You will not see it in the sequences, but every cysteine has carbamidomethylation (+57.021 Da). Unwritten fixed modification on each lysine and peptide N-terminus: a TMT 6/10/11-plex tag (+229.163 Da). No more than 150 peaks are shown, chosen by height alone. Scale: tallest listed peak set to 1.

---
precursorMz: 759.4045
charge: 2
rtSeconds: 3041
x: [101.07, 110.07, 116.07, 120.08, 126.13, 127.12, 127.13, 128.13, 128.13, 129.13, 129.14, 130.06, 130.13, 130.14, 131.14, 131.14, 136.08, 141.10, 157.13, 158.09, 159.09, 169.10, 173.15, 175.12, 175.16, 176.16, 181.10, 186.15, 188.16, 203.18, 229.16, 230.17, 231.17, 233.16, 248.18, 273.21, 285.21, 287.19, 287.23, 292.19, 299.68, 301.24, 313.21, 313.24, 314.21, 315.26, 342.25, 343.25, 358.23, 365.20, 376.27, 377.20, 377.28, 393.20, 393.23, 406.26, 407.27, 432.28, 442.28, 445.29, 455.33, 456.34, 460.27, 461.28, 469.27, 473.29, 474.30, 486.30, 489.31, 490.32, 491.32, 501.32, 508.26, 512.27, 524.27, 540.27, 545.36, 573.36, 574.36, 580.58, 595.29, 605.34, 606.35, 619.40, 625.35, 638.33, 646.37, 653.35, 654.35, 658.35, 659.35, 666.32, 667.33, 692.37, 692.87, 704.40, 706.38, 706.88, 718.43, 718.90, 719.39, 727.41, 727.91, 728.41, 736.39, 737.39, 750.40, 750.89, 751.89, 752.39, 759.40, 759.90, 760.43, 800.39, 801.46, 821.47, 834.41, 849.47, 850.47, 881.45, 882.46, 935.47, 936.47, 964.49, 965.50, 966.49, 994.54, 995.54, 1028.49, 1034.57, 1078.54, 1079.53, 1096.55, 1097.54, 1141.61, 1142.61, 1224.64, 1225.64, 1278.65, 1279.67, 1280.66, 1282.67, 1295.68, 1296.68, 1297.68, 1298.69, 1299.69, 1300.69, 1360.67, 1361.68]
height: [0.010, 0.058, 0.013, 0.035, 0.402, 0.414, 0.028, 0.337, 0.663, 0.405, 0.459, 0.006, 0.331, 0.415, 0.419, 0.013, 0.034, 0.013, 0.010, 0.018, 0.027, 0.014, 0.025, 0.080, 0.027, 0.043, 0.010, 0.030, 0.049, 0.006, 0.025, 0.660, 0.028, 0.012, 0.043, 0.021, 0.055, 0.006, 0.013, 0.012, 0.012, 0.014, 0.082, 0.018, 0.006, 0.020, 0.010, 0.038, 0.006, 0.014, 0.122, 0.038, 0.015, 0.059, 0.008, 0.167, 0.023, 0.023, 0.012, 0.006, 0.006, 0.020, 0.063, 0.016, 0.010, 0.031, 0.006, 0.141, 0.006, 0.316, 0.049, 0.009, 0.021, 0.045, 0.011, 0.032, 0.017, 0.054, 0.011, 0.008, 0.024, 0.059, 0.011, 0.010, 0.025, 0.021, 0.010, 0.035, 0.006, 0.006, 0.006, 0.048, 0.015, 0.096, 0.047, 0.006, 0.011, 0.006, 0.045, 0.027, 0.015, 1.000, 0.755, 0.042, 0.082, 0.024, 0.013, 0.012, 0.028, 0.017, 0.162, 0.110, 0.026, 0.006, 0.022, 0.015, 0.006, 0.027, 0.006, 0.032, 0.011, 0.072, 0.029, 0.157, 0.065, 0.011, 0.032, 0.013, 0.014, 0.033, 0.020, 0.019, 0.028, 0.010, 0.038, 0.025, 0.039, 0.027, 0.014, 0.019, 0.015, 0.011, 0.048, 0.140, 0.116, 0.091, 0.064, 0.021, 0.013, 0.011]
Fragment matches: 120.08 imm(F) | 126.13 tag reporter | 127.12 tag reporter | 127.13 tag reporter | 128.13 tag reporter | 128.13 tag reporter | 129.13 tag reporter | 129.14 tag reporter | 130.13 tag reporter | 130.14 tag reporter | 131.14 tag reporter | 131.14 tag reporter | 230.17 cleaved tag | 231.17 cleaved tag+i | 376.27 y1 | 377.20 b1 | 377.28 y1+i | 460.27 b2-CH4SO | 461.28 b2-CH4SO+i | 473.29 y2-NH3 | 474.30 y2-NH3+i | 490.32 y2 | 491.32 y2+i | 524.27 b2 | 573.36 b3-CH4SO | 574.36 b3-CH4SO+i | 605.34 y3 | 606.35 y3+i | 718.43 y4 | 727.41 precursor-CH4SO(2+) | 727.91 precursor-CH4SO(2+)+i | 728.41 precursor-CH4SO(2+)+2i | 736.39 b4-CH4SO | 737.39 b4-CH4SO+i | 750.40 precursor-H2O(2+) | 750.89 precursor-H2O(2+)+i | 759.40 precursor(2+) | 759.90 precursor(2+)+i | 800.39 b4 | 849.47 b5-CH4SO | 881.45 y5 | 882.46 y5+i | 964.49 b6-CH4SO | 965.50 b6-CH4SO+i | 966.49 b6-CH4SO+2i | 994.54 y6 | 995.54 y6+i | 1028.49 b6 | 1078.54 b7-CH4SO | 1141.61 y7 | 1142.61 y7+i
Candidates, best first:
1) M[+15.9949]FLM[+31.9898]LDNK, probability 90%
Monoisotopic mass: 1516.8035 Da
Intensity explained: 74%
Bond coverage: 7 of 7
From protein: Signal transducer and activator of transcription 1 (Stat1, P42225)
Residues: 202-209

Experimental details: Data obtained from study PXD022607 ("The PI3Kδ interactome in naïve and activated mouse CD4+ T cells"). Sample source (organism): Mus musculus. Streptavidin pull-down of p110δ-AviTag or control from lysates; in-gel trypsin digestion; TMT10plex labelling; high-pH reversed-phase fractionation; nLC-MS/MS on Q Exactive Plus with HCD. The sample: material: CD4+ T cell blasts; extract: streptavidin affinity purification; mixed: p110δ-AviTag vs control pull-down, unstimulated vs TCR-stimulated. Protein cleavage by trypsin. The instrument in this experiment was Q Exactive Plus; ions were fragmented by HCD.